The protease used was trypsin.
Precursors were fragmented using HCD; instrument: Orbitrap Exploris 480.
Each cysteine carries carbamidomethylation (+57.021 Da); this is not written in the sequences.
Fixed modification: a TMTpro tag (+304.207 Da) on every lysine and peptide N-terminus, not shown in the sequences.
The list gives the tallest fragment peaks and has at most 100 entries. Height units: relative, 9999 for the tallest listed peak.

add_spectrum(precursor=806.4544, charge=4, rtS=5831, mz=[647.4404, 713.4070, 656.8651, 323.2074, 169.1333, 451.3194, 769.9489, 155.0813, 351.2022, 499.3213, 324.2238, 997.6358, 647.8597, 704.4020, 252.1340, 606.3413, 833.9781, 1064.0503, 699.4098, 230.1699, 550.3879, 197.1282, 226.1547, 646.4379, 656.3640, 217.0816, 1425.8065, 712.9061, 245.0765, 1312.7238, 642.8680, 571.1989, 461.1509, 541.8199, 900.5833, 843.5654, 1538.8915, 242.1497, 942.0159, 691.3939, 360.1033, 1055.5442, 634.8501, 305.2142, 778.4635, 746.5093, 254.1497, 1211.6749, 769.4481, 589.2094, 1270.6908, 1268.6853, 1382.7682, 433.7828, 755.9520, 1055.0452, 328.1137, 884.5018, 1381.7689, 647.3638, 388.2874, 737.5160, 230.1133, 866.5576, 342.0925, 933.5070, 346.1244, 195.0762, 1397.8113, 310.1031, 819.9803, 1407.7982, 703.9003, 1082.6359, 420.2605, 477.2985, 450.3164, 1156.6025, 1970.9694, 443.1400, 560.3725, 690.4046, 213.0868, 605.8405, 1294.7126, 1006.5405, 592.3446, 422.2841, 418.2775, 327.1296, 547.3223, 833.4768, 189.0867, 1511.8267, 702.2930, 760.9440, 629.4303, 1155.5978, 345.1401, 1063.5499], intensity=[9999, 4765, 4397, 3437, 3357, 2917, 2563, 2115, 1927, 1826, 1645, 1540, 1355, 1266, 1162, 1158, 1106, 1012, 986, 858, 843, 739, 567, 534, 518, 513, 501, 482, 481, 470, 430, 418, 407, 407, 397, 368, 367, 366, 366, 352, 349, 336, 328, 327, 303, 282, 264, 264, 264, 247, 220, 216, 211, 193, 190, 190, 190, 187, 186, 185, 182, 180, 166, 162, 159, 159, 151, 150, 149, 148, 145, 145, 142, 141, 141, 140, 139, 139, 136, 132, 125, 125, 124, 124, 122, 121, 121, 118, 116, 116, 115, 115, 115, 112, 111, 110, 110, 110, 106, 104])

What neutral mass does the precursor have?
The neutral mass is 3221.788 Da, from (m/z − 1.00728) × 4.

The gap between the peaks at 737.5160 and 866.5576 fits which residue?
The separation is 129.0416, consistent with glutamate (E) at residue mass 129.0426.

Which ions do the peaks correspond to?
155.0813,int(PG)
169.1333,int(VP-28)
189.0867,int(ES-28)
197.1282,int(VP)
217.0816,int(ES)
230.1133,int(QT)
242.1497,int(IQ)
245.0765,int(DE)
252.1340,int(PGP)
254.1497,int(VPG)
305.2142,tag ion
324.2238,y3^2+
327.1296,int(QTD-18)
328.1137,int(ESE-18)
342.0925,int(DED-18)
345.1401,int(QTD)
346.1244,int(ESE)
351.2022,int(VPGP)
360.1033,int(DED)
422.2841,y5^2+
433.7828,b2^2+
451.3194,y1
461.1509,int(TDED)
477.2985,b3^2+
499.3213,y7^2+
541.8199,b4^2+
547.3223,int(PGPVPV)
550.3879,y2
606.3413,b5^2+
629.4303,y3-18
647.4404,y3
647.8597,b6-18^2+
656.8651,b6^2+
704.4020,b7-18^2+
713.4070,b7^2+
737.5160,b1
746.5093,y4
760.9440,b8-18^2+
769.9489,b8^2+
833.9781,b9^2+
843.5654,y5
866.5576,b2
884.5018,b10^2+
900.5833,y6
933.5070,b11-17^2+
942.0159,b11^2+
997.6358,y7
1006.5405,b12^2+
1055.0452,b13-18^2+
1055.5442,b13-17^2+
1064.0503,b13^2+
1082.6359,b4
1211.6749,b5
1294.7126,b6-18
1312.7238,b6
1397.8113,a7
1407.7982,b7-18
1425.8065,b7
1538.8915,b8

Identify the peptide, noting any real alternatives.
1. KESEETIIQTDEDVPGPVPVK 99%

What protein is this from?
Receptor-type tyrosine-protein phosphatase kappa (PTPRK, Q15262), residues 476 to 496.

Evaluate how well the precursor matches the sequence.
Calculated m/z: 806.4536; error: +1.0 ppm.